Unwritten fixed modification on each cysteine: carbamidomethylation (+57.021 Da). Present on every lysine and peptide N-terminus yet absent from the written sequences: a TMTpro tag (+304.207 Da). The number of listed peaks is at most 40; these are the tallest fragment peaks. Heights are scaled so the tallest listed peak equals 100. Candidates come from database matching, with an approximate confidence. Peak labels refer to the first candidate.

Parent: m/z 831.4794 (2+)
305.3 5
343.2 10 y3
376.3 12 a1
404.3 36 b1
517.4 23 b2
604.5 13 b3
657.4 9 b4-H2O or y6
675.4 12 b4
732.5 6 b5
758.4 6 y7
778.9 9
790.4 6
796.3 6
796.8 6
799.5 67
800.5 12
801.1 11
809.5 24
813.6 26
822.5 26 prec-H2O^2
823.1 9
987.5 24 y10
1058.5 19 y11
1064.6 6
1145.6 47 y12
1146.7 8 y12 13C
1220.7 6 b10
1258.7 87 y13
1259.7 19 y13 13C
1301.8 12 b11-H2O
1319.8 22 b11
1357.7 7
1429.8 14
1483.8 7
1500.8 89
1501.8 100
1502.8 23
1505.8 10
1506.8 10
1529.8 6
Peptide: VLSAGTATNTVPAR, 99%
Molecular formula: C65[13C]7H125N19[15N]2O23
Matched intensity: 47%
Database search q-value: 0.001
Organism: Streptomyces formicae
Measured neutral mass: 1660.944 Da

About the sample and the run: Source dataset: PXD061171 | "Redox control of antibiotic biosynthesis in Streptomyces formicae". This one is from Streptomyces formicae. Conditions of this sample: material: whole-cell biomass; medium: SFM agar; time: 5 days growth. Cleaved with trypsin. The instrument was Orbitrap Eclipse, and the fragmentation method was CID. Expect fragment mass errors of up to 0.5 m/z.